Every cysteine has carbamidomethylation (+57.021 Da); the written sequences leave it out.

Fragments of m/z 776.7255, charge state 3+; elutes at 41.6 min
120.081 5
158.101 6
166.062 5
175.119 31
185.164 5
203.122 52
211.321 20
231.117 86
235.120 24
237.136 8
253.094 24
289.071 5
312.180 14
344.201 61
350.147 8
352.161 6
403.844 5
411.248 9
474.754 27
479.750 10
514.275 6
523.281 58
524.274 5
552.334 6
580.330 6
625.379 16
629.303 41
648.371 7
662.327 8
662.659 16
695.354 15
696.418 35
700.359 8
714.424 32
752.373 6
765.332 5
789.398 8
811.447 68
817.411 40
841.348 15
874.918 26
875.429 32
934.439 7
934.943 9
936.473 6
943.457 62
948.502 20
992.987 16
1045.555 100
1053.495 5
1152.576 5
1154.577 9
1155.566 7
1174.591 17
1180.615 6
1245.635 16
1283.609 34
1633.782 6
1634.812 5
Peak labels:
m/z 1045.56: y9
m/z 231.12: b2
m/z 811.45: y7
m/z 943.46: y17^2
m/z 344.20: b3
m/z 523.28: y9^2
m/z 203.12: a2
m/z 817.41: y15^2
m/z 696.42: y6
m/z 1283.61: b12
m/z 175.12: y1
m/z 474.75: y8^2
m/z 874.92: y16^2
m/z 253.09: internal HD
m/z 235.12: internal PH
m/z 948.50: y8
m/z 1174.59: y10
m/z 992.99: y18^2
m/z 625.38: y5
m/z 662.66: y18^3 M+1
m/z 1245.64: y11
m/z 695.35: b6
m/z 312.18: y2
m/z 1154.58: b11
m/z 934.94: y17-NH3^2
m/z 411.25: y3
m/z 237.14: internal VH
m/z 662.33: y18^3
m/z 350.15: internal PHD
m/z 934.44: y17-H2O^2
m/z 580.33: b5
m/z 352.16: internal VHD
m/z 514.28: y9-H2O^2
m/z 552.33: a5
m/z 936.47: b9
m/z 752.37: b7
m/z 120.08: immonium F
Best hit: MVIVHDGPSFAEPHDATIVHR
Match confidence: high
Modified residues: none
Elemental formula: C103H158N30O30S
Calculated monoisotopic mass: 2327.1481 Da
Mass error: +2.8 ppm
Matched intensity: 80%
Cleavages seen: 17 of 20
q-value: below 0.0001
Protein: Nitrous-oxide reductase (nosZ, Q576Z2)
Protein's organism: Brucella abortus
Measured neutral mass: 2327.155 Da
Stretches of unproven order: M1-V2, P8-S9, T17-I18

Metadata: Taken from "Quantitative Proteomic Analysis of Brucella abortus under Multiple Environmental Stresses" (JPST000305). Sample from Brucella abortus. The peptides come from proteins digested with trypsin. The mass spectrometer was Q Exactive.